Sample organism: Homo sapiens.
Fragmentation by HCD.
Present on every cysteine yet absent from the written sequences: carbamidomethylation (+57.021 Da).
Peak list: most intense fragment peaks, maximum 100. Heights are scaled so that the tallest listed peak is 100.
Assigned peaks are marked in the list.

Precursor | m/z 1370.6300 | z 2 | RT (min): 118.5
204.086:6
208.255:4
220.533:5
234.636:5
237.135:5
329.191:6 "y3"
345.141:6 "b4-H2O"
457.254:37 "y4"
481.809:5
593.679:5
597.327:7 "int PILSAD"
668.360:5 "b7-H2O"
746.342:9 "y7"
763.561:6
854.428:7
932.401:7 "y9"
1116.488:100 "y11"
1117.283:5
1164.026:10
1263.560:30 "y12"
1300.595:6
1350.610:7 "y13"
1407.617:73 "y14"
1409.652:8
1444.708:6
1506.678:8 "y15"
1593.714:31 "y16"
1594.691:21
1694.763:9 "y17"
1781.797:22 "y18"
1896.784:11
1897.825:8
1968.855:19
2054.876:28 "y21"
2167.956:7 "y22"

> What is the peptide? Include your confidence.
STSSPILSADSTSVGSFPSGESSDQGPR [99%]

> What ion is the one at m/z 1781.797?
The identity of the m/z 1781.797 peak is y18: the last 18 residues (STSVGSFPSGESSDQGPR), charge 1+.

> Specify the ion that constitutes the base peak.
The peak at m/z 1116.488 is the ion y11, which here means the last 11 residues (PSGESSDQGPR), charge 1+.